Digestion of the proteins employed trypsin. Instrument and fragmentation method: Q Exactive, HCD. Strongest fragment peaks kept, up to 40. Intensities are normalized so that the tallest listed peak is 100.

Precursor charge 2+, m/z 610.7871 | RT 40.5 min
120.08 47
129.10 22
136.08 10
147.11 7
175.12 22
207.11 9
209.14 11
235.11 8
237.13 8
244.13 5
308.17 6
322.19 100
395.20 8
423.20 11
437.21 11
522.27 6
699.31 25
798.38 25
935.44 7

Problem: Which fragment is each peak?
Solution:
y1	175.12
y2	322.19
y3	437.21
y5	699.31
y6	798.38
y7	935.44
b4	423.20
b5	522.27
a4	395.20
int HV-CO	209.14
int HV	237.13
int GLH	308.17
F immonium	120.08

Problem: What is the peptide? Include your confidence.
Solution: {"DGLHVFDDFR": "99%"}

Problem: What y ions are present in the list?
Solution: y1, y2, y3, y5, y6 and y7.

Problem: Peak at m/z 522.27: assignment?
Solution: It is b5 at m/z 522.27: the first 5 residues (DGLHV), charge 1+.

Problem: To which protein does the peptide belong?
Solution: Dolichyl-diphosphooligosaccharide--protein glycosyltransferase subunit STT3A (STT3A, Q93ZY3), residues 557 to 566; the same sequence is also encoded elsewhere (other genes: 1).